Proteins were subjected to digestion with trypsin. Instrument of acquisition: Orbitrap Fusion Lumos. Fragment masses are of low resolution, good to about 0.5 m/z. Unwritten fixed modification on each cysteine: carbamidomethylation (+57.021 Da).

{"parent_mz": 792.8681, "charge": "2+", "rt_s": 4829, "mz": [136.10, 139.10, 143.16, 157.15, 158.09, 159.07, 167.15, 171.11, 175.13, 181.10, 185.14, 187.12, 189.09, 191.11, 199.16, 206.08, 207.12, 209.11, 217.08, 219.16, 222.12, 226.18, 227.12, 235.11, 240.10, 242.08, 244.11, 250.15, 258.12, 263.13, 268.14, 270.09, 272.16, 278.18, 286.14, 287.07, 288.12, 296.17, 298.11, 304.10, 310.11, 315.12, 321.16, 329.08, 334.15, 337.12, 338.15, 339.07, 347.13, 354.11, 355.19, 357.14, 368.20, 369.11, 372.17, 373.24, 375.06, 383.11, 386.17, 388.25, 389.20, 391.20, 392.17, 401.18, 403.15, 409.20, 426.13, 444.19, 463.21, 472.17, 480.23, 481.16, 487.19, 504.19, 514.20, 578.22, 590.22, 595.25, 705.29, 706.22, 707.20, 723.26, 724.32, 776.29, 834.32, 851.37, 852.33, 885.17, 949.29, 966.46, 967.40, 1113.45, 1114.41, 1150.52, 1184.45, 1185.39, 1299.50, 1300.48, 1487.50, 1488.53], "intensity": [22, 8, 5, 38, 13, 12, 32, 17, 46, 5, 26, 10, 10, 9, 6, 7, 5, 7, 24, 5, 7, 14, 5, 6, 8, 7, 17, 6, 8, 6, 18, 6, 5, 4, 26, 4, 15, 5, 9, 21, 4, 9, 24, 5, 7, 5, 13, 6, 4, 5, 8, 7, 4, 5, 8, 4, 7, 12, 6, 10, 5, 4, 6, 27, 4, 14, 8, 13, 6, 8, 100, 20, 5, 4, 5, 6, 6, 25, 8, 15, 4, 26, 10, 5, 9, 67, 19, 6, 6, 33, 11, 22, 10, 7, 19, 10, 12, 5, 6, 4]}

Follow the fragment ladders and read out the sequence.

The precursor is at m/z 792.8681, its charge is 2+, and its neutral mass is 1583.722 Da.

y ladder (C-terminus first), start = water + proton (19.018):
y1 175.13: +156.11 = R
y2 338.15: +163.02 = Y
y3 409.20: +71.05 = A
y4 480.23: +71.03 = A
y5 595.25: +115.02 = D
y6 723.26: +128.01 = K/Q
y7 851.37: +128.11 = K/Q
y8 966.46: +115.09 = D
y9 1113.45: +146.99 = F
y10 1184.45: +71.00 = A
y11 1299.50: +115.05 = D
Spacing between the final y ion and MH+: 285.23 = perhaps E + R, or V + W (order unknown)

Stepping through the b ions from the N-terminus, beginning from a proton (1.007):
b2 185.14: +184.13 = perhaps A + L/I, or P + S (order unknown)
b3 286.14: +101.00 = T
b4 401.18: +115.04 = D
b5 472.17: +70.99 = A

From these steps alone: <184.13>TDAFD(K/Q)(K/Q)DAAYR.

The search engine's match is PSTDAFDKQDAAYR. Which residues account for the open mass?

PS weighs 184.085, for the gap of 184.13.
Peptide mass: 1583.722 Da (calculated).

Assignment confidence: confident
Fragment matches: 480.23 y4, 851.37 y7, 175.13 y1, 157.15 a2, 966.46 y8, 167.15 b2-H2O, 401.18 b4, 723.26 y6, 185.14 b2, 286.14 b3, 595.25 y5, 321.16 y2-NH3, 1113.45 y9, 136.10 imm Y, 481.16 y4 iso1, 852.33 y7 iso1, 1184.45 y10, 268.14 b3-H2O, 409.20 y3, 444.19 a5, 338.15 y2, 383.11 b4-H2O, 1299.50 y11, 967.40 y8 iso1, 1185.39 y10 iso1, 1114.41 y9 iso1, 724.32 y6 iso1, 834.32 y7-NH3 or a8, 258.12 a3, 705.29 y6-H2O, 472.17 b5, 392.17 y3-NH3, 578.22 y5-NH3, 463.21 y4-NH3, 1300.48 y11 iso1, 391.20 y3-H2O